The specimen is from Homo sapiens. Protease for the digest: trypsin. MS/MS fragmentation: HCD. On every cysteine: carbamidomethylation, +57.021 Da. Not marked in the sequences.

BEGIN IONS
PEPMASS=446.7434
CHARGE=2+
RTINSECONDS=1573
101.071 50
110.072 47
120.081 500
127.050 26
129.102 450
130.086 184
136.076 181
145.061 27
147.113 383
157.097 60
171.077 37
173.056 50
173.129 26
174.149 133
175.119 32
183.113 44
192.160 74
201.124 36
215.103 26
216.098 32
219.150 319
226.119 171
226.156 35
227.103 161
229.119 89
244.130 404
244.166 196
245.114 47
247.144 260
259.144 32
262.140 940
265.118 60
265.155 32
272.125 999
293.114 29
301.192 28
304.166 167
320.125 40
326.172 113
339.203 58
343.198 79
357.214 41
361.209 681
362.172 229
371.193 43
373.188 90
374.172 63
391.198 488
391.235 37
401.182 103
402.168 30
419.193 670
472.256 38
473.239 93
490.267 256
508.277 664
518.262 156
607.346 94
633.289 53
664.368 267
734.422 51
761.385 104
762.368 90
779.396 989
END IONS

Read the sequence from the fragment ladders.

The precursor ion at m/z 446.7434 carries charge 2+, so its neutral mass is 891.472 Da.

y ladder (C-terminus first), start = water + proton (19.018):
y1 147.113: +128.095 = K
y2 262.140: +115.027 = D
y3 361.209: +99.069 = V
y4 508.277: +147.068 = F
y5 607.346: +99.069 = V
y6 664.368: +57.022 = G
y7 779.396: +115.028 = tentatively D
Final y -> MH+: 113.08 = L/I

Partial sequence: L<gap 115.028>GVFVDK. Mass does not tell L from I, so L stands for either.

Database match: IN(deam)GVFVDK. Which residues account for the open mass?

115.028 = N(deam) (calculated 115.027)
The whole peptide comes to 891.470 Da, against 891.472 measured.

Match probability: 99%
Assignments:
272.125: internal N(deam)GV
779.396: y7
262.140: y2
361.209: y3
419.193: internal N(deam)GVF
508.277: y4
120.081: imm(F)
129.102: y1-H2O
244.130: y2-H2O
147.113: y1
219.150: internal VF-CO
664.368: y6
247.144: internal VF
490.267: y4-H2O
362.172: internal FVD
130.086: y1-NH3
304.166: internal GVF
761.385: y7-H2O
607.346: y5
762.368: y7-NH3
229.119: b2
343.198: y3-H2O
157.097: internal GV
173.056: internal N(deam)G
245.114: y2-NH3
201.124: a2
145.061: internal N(deam)G-CO
215.103: internal VD